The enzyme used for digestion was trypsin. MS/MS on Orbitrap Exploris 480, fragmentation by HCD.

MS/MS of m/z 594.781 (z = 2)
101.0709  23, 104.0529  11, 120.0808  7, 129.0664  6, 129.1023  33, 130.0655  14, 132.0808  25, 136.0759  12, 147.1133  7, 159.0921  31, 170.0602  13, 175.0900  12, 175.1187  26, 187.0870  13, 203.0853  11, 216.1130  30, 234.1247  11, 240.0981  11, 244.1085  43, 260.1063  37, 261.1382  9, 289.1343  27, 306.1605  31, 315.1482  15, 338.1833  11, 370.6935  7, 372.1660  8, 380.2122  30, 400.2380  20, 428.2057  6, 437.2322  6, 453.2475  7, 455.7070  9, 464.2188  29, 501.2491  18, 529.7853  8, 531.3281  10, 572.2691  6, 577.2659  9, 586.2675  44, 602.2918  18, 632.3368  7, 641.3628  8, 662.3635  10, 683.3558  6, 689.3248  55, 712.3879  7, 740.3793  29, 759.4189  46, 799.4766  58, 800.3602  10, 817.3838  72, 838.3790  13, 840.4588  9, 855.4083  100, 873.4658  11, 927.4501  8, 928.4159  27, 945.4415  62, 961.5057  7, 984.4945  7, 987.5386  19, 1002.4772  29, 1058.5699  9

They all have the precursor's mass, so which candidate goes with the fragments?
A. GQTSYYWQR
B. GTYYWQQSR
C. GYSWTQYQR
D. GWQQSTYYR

Selected: D, GWQQSTYYR. Number of matched b and y ions: 1 for A, 1 for B, 1 for C and 9 for D.

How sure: 90%
Fragment annotation: 101.0709 is imm(Q), 136.0759 is imm(Y), 159.0921 is imm(W), 175.1187 is y1, 216.1130 is a2, 244.1085 is b2, 338.1833 is y2, 372.1660 is b3, 464.2188 is y7-H2O(2+), 501.2491 is y3, 586.2675 is p-NH3(2+), 602.2918 is y4, 689.3248 is y5, 800.3602 is y6-NH3, 817.3838 is y6, 928.4159 is y7-NH3, 945.4415 is y7